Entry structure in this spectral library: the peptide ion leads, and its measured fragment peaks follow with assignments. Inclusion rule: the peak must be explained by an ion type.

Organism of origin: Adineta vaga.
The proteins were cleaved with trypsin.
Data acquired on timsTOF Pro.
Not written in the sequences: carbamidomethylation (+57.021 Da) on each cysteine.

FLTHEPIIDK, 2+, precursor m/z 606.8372
233.163, 0.095 = a2+
239.114, 0.144 = int. TH
261.156, 0.082 = b2+
262.140, 0.174 = y2+
340.185, 0.062 = int. EPI
368.159, 0.244 = int. THE
375.224, 0.323 = y3+
426.236, 0.203 = y7++
439.258, 0.130 = int. PIID
465.210, 0.082 = int. THEP
471.272, 0.249 = a4+
476.761, 0.585 = y8++
481.250, 0.157 = b4-H2O+
488.304, 0.072 = y4+
499.269, 0.232 = b4+
524.292, 0.077 = y9-H2O++
533.302, 0.165 = y9++
567.356, 0.085 = y5-H2O+
585.363, 1.000 = y5+
597.829, 0.098 = prec-H2O++
600.315, 0.362 = a5+
610.302, 0.128 = b5-H2O+
628.309, 0.687 = b5+
696.388, 0.517 = y6-H2O+
714.404, 0.584 = y6+
725.362, 0.226 = b6+
820.435, 0.104 = b7-H2O+
838.447, 0.476 = b7+
851.462, 0.351 = y7+
933.517, 0.095 = b8-H2O+
934.500, 0.065 = y8-H2O+
951.520, 0.164 = b8+
952.513, 0.749 = y8+
1066.563, 0.087 = b9+
Reliability: very strong

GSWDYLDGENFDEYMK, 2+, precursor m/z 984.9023
263.101, 0.072 = int. FD
278.153, 0.086 = y2+
279.097, 0.072 = int. DY
302.114, 0.387 = int. WD
313.128, 0.201 = b3-H2O+
331.138, 0.087 = b3+
389.145, 0.147 = int. SWD
418.175, 0.069 = a4+
428.155, 0.227 = b4-H2O+
441.218, 0.342 = y3+
446.167, 0.896 = b4+
465.176, 0.084 = int. WDY
507.209, 0.085 = int. DYLD
570.259, 0.351 = y4+
581.236, 0.564 = a5+
591.221, 0.455 = b5-H2O+
609.232, 1.000 = b5+
685.284, 0.405 = y5+
694.319, 0.293 = a6+
704.306, 0.336 = b6-H2O+
722.315, 0.997 = b6+
819.324, 0.090 = b7-H2O+
832.352, 0.340 = y6+
837.345, 0.404 = b7+
894.363, 0.105 = b8+
904.368, 0.111 = y14-NH3++
912.875, 0.291 = y14++
946.396, 0.735 = y7+
975.902, 0.213 = prec-H2O++
1005.397, 0.086 = b9-H2O+
1023.399, 0.067 = b9+
1075.439, 0.248 = y8+
1132.459, 0.679 = y9+
1247.488, 0.885 = y10+
1360.571, 0.448 = y11+
1523.630, 0.078 = y12+
1638.661, 0.086 = y13+
Reliability: very strong

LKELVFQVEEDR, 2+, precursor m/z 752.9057
353.218, 0.100 = b3-H2O+
371.230, 0.225 = b3+
419.189, 0.076 = y3+
456.321, 0.066 = a4+
470.299, 0.090 = int. KELV
484.315, 0.183 = b4+
548.231, 0.261 = y4+
555.388, 0.135 = a5+
583.378, 0.205 = b5+
647.300, 0.203 = y5+
687.858, 0.048 = y11-NH3++
696.366, 0.294 = y11++
730.453, 0.144 = b6+
743.897, 0.090 = prec-H2O++
744.398, 0.164 = prec-NH3++
758.342, 0.061 = y6-NH3+
775.359, 0.331 = y6+
858.514, 0.145 = b7+
922.424, 1.000 = y7+
957.583, 0.042 = b8+
1021.492, 0.366 = y8+
1134.577, 0.198 = y9+
1135.574, 0.258 = y9+ 13C
1263.625, 0.273 = y10+
Reliability: very strong